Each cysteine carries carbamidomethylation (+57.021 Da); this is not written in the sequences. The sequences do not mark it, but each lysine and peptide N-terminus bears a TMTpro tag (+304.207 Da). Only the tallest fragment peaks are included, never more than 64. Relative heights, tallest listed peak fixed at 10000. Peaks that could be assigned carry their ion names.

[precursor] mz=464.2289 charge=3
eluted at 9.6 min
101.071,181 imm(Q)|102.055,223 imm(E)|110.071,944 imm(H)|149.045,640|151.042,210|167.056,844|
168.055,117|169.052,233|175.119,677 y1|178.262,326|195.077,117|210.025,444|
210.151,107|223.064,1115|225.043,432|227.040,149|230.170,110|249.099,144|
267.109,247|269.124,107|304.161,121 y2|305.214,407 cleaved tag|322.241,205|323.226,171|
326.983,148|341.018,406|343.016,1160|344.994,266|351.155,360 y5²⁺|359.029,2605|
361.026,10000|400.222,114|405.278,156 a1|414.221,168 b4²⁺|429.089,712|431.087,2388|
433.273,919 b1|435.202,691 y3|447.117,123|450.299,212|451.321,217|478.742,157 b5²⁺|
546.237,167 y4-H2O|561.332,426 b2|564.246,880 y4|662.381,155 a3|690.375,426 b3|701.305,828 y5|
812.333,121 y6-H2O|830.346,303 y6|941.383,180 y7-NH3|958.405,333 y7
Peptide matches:
1. QQEHEMER [near certain]
Modifications: only the fixed ones
Chemical formula: C50[13C]7H92N16[15N]2O20S
Calculated monoisotopic mass: 1389.6632 Da
Precursor mass error: +1.2 ppm
Species: Mus musculus
Measured neutral mass: 1389.665 Da

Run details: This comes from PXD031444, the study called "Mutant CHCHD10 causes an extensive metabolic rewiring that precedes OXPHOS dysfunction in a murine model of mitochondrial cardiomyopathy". Organism: Mus musculus. The sample: material: heart. The digestion used trypsin. Acquired on Orbitrap Fusion Lumos with HCD.